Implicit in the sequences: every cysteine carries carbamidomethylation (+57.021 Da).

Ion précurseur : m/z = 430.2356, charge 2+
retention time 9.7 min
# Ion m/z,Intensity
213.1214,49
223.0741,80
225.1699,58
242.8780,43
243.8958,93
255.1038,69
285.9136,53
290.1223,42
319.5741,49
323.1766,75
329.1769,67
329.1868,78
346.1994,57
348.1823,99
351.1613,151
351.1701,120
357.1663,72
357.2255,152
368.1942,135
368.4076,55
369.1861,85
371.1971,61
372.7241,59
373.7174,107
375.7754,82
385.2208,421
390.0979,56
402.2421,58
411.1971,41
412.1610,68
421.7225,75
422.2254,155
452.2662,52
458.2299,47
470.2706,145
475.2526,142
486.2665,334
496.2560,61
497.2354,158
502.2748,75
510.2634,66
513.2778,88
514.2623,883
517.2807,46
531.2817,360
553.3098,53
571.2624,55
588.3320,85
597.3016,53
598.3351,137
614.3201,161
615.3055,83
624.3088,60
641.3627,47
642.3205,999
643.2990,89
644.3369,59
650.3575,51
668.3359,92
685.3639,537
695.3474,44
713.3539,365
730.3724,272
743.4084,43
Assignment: DRIEQAK (leaning, 70%) / DRLEQAK (doubtful, 30%)
I/L variants: identical fragment masses.
Assignments for the leading candidate: 475.2526 -> y4+, 588.3320 -> y5+, 372.7241 -> y6++, 385.2208 -> b3+, 514.2623 -> b4+, 642.3205 -> b5+, 713.3539 -> b6+, 329.1868 -> y3-NH3+, 458.2299 -> y4-NH3+, 255.1038 -> b2-NH3+, 368.1942 -> b3-NH3+, 496.2560 -> b4-H2O+, 497.2354 -> b4-NH3+, 624.3088 -> b5-H2O+, 695.3474 -> b6-H2O+, 348.1823 -> b6-H2O++, 357.2255 -> a3+, 486.2665 -> a4+, 685.3639 -> a6+, 421.7225 -> p-NH3++

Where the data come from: The sample derives from Caulobacter vibrioides NA1000. Experimental condition: strain: NA1000; material: whole cells. Proteins were subjected to digestion with trypsin. Measured on timsTOF Pro.